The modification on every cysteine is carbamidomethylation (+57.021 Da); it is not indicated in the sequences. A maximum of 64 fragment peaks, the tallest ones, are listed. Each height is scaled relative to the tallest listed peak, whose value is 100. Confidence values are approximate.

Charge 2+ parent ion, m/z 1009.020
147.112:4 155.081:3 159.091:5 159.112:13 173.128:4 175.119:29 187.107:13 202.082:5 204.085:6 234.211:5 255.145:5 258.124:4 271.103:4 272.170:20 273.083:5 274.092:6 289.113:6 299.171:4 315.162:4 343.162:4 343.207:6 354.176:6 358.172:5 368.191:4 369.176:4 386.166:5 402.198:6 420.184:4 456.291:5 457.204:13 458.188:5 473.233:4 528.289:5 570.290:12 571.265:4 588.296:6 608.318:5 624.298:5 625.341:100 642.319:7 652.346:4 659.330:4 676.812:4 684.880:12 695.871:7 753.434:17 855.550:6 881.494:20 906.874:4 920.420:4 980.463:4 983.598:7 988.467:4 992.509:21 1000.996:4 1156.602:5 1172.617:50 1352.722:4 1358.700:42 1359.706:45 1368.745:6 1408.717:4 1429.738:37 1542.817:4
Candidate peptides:
  SVSSNLAWYQQKPGQAPR: 99%
Modifications: none; Calculated mass: 2016.0177 Da; Bond coverage: 12 of 17; Order not shown by the fragments: S1-V2, S3-N5, Y9-Q10, G14-Q15
Peaks accounted for:
y6: 625.34
y10: 1172.62
y11 13C: 1359.71
y11: 1358.70
y12: 1429.74
y1: 175.12
y8: 881.49
y2: 272.17
y7: 753.43
b2: 187.11
b5-18: 457.20
a2: 159.11
b6-18: 570.29
internal-SSNL: 402.20
y3: 343.21
b6: 588.30
internal-SSN: 289.11
internal-PGQA: 354.18
y5: 528.29
internal-SN: 202.08
y6-17: 608.32
b5-17: 458.19
Imm-W: 159.09
y2-17: 255.15
y13: 1542.82
b4-18: 343.16
internal-AW: 258.12
internal-SSN-18: 271.10
b6-17: 571.27
internal-YQQ: 420.18
b7: 659.33
internal-NLA: 299.17
internal-PG: 155.08

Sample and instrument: Sampled organism(s): Homo sapiens. Conditions of this sample: material: lung tissue; clinical group: lung squamous cell carcinoma tumor; method: label-free LC-MS/MS, Q Exactive, basic reversed-phase fractionation; fraction: bRPLC fraction 12. The fragments were produced by HCD.